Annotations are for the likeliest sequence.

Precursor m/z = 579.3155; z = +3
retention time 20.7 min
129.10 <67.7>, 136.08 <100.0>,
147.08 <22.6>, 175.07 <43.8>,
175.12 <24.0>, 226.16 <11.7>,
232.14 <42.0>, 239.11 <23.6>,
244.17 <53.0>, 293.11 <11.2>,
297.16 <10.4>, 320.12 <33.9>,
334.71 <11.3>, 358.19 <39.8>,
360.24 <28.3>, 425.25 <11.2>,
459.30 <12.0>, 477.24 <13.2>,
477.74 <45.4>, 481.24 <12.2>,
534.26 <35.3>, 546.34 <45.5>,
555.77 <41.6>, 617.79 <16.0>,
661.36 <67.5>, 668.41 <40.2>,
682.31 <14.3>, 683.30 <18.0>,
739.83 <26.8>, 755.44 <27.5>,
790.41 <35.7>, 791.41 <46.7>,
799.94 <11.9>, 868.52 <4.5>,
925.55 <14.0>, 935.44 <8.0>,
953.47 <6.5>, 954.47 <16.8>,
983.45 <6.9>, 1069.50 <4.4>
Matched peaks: 244.17 [y2]; 668.41 [y6]; 334.71 [y6++]; 755.44 [y7]; 868.52 [y8]; 925.55 [y9]; 799.94 [y15++]; 239.11 [b2]; 683.30 [b6]; 129.10 [y1-H2O]; 226.16 [y2-H2O]
Candidates:
1. HTETVDKGLSPAQKPK [very high]
Modifications: none
Elemental formula: C75H126N22O25
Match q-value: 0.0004
Measured neutral mass: 1734.925 Da
Stretches of unproven order: E3-D6, P11-K14, P15-K16

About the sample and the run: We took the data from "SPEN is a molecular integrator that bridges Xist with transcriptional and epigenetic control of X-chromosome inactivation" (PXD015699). Source organism: Mus musculus. Sample conditions: material: nuclear extract; extract: GFP-trap immunoprecipitate. The sample was digested using trypsin. Acquisition: HCD on Q Exactive HF-X.